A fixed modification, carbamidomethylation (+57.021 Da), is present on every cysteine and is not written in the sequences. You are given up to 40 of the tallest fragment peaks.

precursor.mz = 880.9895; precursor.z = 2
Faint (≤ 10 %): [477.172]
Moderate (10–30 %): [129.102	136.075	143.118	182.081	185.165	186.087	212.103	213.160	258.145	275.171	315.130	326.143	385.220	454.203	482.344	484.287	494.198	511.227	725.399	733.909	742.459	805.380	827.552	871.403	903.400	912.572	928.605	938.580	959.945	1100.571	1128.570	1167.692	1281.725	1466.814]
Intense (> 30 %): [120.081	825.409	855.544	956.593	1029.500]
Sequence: VILRPYLTPNNQGLY
Certainty: 0.99
Competing matches: -
Mods: none
Precursor error: +1.3 ppm
Backbone bonds with an ion: 9 of 14
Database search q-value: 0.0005
Taxon: Mus musculus
Observed mass: 1759.964 Da
Cleavage: one end was not made by the enzyme
Residues whose order the peaks leave open: V1-I2, L3-R4, P5-Y6, P9-N10, Q12-G13
Identified fragments:
imm(Y): 136.075
y1: 182.081
a2: 185.165
internal QG: 186.087
internal PN: 212.103
b2: 213.160
internal PNN: 326.143
internal PNNQ: 454.203
b4: 482.344
internal PNNQG: 511.227
b13-NH3^2: 725.399
b13^2: 733.909
b6: 742.459
y7: 805.380
a7: 827.552
b7: 855.544
b8-H2O: 938.580
b8: 956.593
b10: 1167.692
b11: 1281.725
b13: 1466.814

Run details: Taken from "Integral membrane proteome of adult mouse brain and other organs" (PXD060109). Biological source: Mus musculus. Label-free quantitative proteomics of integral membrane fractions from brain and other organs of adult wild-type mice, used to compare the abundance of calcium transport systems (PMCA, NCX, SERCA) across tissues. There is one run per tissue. Conditions of this sample: genotype: wild type; material: intestine; extract: integral membrane fraction (carbonate-extracted); time: adult. Cleavage enzyme: trypsin.